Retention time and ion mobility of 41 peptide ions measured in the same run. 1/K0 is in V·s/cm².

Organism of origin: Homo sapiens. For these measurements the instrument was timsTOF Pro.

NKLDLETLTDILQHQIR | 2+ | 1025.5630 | 85.6 min | 1.229
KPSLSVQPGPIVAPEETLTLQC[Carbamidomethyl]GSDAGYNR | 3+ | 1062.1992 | 70.1 min | 1.084
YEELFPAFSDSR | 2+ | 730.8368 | 69.8 min | 1.015
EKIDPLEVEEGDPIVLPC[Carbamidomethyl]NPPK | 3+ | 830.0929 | 74.0 min | 0.961
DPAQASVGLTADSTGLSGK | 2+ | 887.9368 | 50.9 min | 1.122
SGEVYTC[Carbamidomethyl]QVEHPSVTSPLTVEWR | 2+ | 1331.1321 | 67.3 min | 1.354
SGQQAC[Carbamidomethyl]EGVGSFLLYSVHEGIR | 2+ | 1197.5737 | 76.0 min | 1.321
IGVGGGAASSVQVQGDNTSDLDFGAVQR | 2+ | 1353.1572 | 65.0 min | 1.347
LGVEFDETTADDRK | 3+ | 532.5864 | 40.6 min | 0.822
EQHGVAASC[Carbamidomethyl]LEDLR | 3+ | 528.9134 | 40.9 min | 0.803
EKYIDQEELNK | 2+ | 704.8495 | 29.6 min | 0.980
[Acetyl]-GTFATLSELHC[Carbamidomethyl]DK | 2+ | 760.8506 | 53.1 min | 1.061
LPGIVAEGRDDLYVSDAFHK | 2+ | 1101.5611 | 63.0 min | 1.333
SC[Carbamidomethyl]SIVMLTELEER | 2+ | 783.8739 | 71.6 min | 1.064
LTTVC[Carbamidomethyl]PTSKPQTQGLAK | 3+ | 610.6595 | 32.9 min | 0.831
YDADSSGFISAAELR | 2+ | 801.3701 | 62.7 min | 1.054
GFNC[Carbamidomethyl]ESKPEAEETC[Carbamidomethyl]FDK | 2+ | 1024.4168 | 35.7 min | 1.164
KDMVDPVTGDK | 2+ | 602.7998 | 26.2 min | 0.903
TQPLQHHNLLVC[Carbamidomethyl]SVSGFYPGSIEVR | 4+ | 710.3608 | 69.5 min | 0.986
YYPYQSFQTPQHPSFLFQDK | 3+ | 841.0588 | 71.6 min | 0.970
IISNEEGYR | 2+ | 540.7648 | 25.3 min | 0.872
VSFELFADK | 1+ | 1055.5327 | 65.4 min | 0.810
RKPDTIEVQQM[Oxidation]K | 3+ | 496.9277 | 15.7 min | 0.790
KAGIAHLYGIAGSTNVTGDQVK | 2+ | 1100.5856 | 45.3 min | 1.251
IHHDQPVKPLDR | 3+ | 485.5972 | 16.4 min | 0.816
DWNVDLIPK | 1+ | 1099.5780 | 72.1 min | 1.304
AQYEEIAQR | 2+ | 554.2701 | 27.4 min | 0.876
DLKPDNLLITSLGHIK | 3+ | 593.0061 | 72.4 min | 0.907
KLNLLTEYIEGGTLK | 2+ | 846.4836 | 70.8 min | 1.137
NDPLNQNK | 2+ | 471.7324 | 13.2 min | 0.805
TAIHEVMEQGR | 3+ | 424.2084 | 26.4 min | 0.764
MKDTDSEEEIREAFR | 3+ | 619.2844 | 41.5 min | 0.890
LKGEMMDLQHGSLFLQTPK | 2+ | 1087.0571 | 62.7 min | 1.248
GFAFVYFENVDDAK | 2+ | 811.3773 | 80.4 min | 1.099
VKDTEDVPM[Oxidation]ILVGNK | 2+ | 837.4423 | 47.9 min | 1.099
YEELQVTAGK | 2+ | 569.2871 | 40.9 min | 0.829
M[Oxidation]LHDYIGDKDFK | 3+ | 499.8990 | 34.8 min | 0.798
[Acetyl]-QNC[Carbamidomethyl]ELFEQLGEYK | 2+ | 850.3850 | 74.1 min | 1.099
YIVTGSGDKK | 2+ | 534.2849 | 11.9 min | 0.862
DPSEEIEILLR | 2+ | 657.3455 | 84.5 min | 0.945
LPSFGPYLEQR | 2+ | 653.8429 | 64.0 min | 0.975